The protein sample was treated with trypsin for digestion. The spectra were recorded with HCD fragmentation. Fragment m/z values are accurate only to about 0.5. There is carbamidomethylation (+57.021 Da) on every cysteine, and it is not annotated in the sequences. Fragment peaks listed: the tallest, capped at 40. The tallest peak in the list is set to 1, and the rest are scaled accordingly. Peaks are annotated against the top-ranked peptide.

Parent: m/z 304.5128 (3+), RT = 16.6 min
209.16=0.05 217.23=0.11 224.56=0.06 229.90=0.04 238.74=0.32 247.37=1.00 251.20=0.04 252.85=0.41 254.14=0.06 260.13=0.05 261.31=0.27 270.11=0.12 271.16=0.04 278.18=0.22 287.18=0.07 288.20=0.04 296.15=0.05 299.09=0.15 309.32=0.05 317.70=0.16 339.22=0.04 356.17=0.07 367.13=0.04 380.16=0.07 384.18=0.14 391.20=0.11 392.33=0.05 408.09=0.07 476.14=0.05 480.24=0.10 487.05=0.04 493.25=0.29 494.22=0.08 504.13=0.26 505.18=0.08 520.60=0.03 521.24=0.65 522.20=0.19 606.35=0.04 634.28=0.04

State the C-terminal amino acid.
K, lysine.

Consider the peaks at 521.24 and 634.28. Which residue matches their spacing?
The gap is 113.04, which matches leucine or isoleucine (L/I), residue mass 113.08.

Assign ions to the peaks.
y2	278.18
y3	391.20
b2	270.11
b3	384.18
b4	521.24
b4²⁺	261.31
b5	634.28
b5²⁺	317.70
y2-H2O	260.13
b3-NH3	367.13
a3	356.17
b4 iso1	522.20

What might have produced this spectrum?
IRNHLMK, probable, 90%

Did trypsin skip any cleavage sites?
1: after R2.